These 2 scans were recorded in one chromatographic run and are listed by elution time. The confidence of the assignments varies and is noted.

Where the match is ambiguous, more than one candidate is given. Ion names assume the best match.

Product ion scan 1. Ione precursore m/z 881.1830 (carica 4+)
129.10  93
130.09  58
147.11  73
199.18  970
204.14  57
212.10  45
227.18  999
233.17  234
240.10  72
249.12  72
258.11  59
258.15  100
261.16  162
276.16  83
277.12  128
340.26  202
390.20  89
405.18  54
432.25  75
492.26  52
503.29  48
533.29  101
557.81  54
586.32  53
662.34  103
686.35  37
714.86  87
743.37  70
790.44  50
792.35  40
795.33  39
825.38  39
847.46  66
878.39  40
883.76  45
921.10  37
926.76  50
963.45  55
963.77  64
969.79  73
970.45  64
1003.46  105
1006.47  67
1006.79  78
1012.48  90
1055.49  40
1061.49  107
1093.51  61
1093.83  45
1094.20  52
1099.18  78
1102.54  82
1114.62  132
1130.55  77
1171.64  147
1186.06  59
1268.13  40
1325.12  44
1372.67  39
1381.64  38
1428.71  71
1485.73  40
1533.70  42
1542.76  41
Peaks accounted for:
129.10 → y1-H2O
130.09 → y1-NH3
147.11 → y1
199.18 → a2
212.10 → int. PN
227.18 → b2
233.17 → int. IF-CO
240.10 → int. EQ-H2O
249.12 → int. FE-CO
258.11 → int. EQ
258.15 → y2-H2O
261.16 → int. IF
276.16 → y2
277.12 → int. FE
340.26 → b3
390.20 → int. IFE
405.18 → int. FEQ
432.25 → y4
503.29 → int. IIFE
533.29 → y5
557.81 → y10^2+
662.34 → y6
686.35 → y12^2+
714.86 → y13^2+
790.44 → y7
883.76 → y23^3+
926.76 → y24^3+
1012.48 → y26^3+
1061.49 → y27^3+
1093.51 → y19-NH3^2+
1099.18 → y28^3+
1114.62 → y10
1130.55 → y20^2+
1186.06 → y21-NH3^2+
1325.12 → y23^2+
1428.71 → y13
1542.76 → y14
Top candidate: IIIFEQENFQGHSH[Carbamidomethyl]ELNGPC[Carbamidomethyl]PNLKETGVEK
Confidence in the match: very low
Lower-ranked matches: IIIFEQENFQGH[Carbamidomethyl]SHELNGPC[Carbamidomethyl]PNLKETGVEK (very low); IIIFEQENFQGHSHELNGPC[Carbamidomethyl]PNLK[Carbamidomethyl]ETGVEK (very low); IIIFEQENFQGHSHE[Carbamidomethyl]LNGPC[Carbamidomethyl]PNLKETGVEK (very low)

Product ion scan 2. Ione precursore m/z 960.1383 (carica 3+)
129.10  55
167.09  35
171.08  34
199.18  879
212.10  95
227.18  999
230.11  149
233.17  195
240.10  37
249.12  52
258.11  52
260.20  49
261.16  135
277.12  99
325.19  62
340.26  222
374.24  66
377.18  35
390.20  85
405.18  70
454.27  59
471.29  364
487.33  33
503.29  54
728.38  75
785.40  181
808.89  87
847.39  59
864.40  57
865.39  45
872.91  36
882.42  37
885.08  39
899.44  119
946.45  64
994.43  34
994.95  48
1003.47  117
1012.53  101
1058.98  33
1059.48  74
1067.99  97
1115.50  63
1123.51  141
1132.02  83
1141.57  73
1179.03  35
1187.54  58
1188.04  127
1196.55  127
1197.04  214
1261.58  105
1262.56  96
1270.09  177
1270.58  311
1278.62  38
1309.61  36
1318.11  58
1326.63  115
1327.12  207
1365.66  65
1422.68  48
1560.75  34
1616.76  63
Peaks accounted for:
129.10 → y1-H2O
199.18 → a2
212.10 → int. PN
227.18 → b2
230.11 → int. EQ-CO
233.17 → int. IF-CO
240.10 → int. EQ-H2O
249.12 → int. FE-CO
258.11 → int. EQ
260.20 → y2
261.16 → int. IF
277.12 → int. FE
325.19 → int. PNL
340.26 → b3
374.24 → y3
390.20 → int. IFE
405.18 → int. FEQ
454.27 → y4-NH3
471.29 → y4
487.33 → b4
503.29 → int. IIFE
728.38 → y6
785.40 → y7
808.89 → y14^2+
864.40 → y15-NH3^2+
872.91 → y15^2+
882.42 → y8-NH3
899.44 → y8
946.45 → y16^2+
994.95 → y17-NH3^2+
1003.47 → y17^2+
1012.53 → y9
1058.98 → y18-H2O^2+
1059.48 → y18-NH3^2+
1067.99 → y18^2+
1123.51 → y19-NH3^2+
1132.02 → y19^2+
1141.57 → y10
1187.54 → y20-H2O^2+
1188.04 → y20-NH3^2+
1196.55 → y20^2+
1197.04 → y20^2+ 13C
1270.09 → y21^2+
1270.58 → y21^2+ 13C
1278.62 → y11
1318.11 → y22-NH3^2+
1365.66 → y12
1616.76 → y14
Top candidate: IIIFEQENFQGH[Carbamidomethyl]SHELNGPC[Carbamidomethyl]PNLK
Confidence in the match: medium
Lower-ranked matches: IIIFEQENFQGHSH[Carbamidomethyl]ELNGPC[Carbamidomethyl]PNLK (very low)

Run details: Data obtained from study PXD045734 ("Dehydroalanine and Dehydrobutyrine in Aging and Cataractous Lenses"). The sample was sourced from Homo sapiens. Protease for the digest: trypsin. For these measurements the instrument was Q Exactive and fragmentation was done by HCD.